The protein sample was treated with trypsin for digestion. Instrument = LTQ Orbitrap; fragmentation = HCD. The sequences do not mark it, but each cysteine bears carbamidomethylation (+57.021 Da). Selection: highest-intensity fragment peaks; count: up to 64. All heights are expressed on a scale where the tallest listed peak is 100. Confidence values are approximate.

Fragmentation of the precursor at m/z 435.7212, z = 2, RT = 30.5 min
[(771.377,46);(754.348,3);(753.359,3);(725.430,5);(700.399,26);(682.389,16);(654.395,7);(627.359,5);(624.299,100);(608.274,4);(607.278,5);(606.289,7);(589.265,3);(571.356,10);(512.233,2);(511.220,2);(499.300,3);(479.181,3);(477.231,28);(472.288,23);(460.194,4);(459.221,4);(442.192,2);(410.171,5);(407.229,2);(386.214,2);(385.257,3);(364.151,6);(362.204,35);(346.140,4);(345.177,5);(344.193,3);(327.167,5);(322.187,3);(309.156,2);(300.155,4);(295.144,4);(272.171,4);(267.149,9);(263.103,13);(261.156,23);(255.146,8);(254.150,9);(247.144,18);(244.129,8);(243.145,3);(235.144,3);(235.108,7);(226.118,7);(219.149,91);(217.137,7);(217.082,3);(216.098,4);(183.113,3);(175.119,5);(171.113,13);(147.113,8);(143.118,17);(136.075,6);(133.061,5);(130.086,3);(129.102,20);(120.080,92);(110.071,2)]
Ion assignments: y1+ at 147.113 | y2+ at 261.156 | y3+ at 362.204 | y4+ at 477.231 | y5+ at 624.299 | b2+ at 247.144 | y1-H2O+ at 129.102 | y1-NH3+ at 130.086 | y2-H2O+ at 243.145 | y2-NH3+ at 244.129 | y3-H2O+ at 344.193 | y3-NH3+ at 345.177 | y4-H2O+ at 459.221 | y5-H2O+ at 606.289 | y5-NH3+ at 607.278 | y6-H2O+ at 753.359 | y6-NH3+ at 754.348 | a2+ at 219.149 | int(TN) at 216.098 | int(DT) at 217.082 | int(FD-CO) at 235.108 | int(FD) at 263.103 | int(FF-CO) at 267.149 | int(FF) at 295.144 | int(FDT-H2O) at 346.140 | int(FDT) at 364.151 | int(FFD) at 410.171 | int(FFDT) at 511.220 | imm F at 120.080
Ranking:
#1 VFFDTNK [almost certain]
Mods: none
Precursor mass error: -0.5 ppm
Cleavages seen: 5 of 6
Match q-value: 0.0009
Order not shown by the fragments: V1-F2